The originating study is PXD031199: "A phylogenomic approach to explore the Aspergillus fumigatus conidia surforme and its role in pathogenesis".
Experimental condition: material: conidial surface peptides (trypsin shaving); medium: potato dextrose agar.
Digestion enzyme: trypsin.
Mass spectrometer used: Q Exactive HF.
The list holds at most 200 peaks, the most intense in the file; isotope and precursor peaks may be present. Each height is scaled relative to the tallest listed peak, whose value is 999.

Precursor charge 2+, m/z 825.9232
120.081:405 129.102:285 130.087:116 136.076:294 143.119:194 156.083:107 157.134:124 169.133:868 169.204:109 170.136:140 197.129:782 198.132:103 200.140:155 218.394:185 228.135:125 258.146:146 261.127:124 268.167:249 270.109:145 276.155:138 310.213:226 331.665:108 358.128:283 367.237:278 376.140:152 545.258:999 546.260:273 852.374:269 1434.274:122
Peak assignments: {"276.155": "y_2 +EK", "545.258": "y_5 +PGD", "852.374": "y_8 +GSY", "268.167": "b_3 +GIP", "367.237": "b_4 +V", "129.102": "y_1-18", "130.087": "y_1-17", "258.146": "y_2-18", "143.119": "a_2", "270.109": "int(PGD)", "310.213": "int(IPV)", "136.076": "imm Y", "546.260": "y_5 M+1"}
Best hit: GIPVIGYVGSYPGDEK
Assignment confidence: 90%
PTMs: none
Calculated mass: 1649.8301 Da
Intensity explained: 48%
Bonds covered: 5 of 15
Protein: HAD superfamily hydrolase, putative (AFUA_5G08270, Q4WUF5)
Residues: 196-211
Observed mass: 1649.832 Da
Specificity: one end was not made by the enzyme
Order taken from the database: G1-P3, I5-V8, G9-Y11, P12-D14, E15-K16